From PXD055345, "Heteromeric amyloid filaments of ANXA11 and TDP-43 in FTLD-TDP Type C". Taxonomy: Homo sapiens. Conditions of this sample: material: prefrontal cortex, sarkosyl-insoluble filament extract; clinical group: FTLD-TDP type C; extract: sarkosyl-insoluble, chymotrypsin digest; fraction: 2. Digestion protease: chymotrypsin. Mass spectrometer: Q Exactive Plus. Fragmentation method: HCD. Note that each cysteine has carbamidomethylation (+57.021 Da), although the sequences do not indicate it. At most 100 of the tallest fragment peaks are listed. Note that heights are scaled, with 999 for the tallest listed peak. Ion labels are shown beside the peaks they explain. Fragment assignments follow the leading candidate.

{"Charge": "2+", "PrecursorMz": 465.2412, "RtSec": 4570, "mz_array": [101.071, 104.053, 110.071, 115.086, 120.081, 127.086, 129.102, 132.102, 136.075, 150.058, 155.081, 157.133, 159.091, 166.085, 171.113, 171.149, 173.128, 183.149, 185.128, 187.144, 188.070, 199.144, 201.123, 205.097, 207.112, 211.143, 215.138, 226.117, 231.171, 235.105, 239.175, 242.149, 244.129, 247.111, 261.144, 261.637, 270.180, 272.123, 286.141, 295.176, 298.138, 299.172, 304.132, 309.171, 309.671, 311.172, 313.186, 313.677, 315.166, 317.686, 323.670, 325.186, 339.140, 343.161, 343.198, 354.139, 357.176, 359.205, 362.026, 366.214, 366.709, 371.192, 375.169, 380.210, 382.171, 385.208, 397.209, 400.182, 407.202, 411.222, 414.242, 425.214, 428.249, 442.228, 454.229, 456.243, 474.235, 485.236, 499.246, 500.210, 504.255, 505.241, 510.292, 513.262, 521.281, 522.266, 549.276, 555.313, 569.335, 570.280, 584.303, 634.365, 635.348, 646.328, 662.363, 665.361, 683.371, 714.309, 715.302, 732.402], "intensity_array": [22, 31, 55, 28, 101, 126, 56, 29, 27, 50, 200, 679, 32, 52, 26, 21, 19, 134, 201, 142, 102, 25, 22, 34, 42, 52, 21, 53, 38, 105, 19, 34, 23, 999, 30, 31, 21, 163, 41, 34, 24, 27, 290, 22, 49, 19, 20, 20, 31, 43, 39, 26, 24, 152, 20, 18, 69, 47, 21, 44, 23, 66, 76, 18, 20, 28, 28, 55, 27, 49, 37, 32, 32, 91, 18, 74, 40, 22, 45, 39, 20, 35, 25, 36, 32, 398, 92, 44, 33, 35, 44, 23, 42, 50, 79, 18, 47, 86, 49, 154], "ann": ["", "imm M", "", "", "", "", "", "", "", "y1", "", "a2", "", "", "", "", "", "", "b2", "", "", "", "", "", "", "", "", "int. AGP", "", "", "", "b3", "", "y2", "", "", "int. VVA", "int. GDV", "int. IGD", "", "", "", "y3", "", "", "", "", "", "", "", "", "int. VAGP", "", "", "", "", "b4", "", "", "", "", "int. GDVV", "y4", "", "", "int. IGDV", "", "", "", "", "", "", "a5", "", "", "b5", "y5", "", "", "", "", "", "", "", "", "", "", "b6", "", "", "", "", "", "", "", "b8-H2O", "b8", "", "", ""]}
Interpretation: AIGDVVAGPM
Estimated probability: 99%
Alternatives: none close
Formula: C40H68N10O13S
Monoisotopic mass: 928.4688 Da
Explained intensity: 43%
Bonds covered: 8 of 9
Species: Homo sapiens
Measured neutral mass: 928.468 Da
Order not shown by the fragments: A1-I2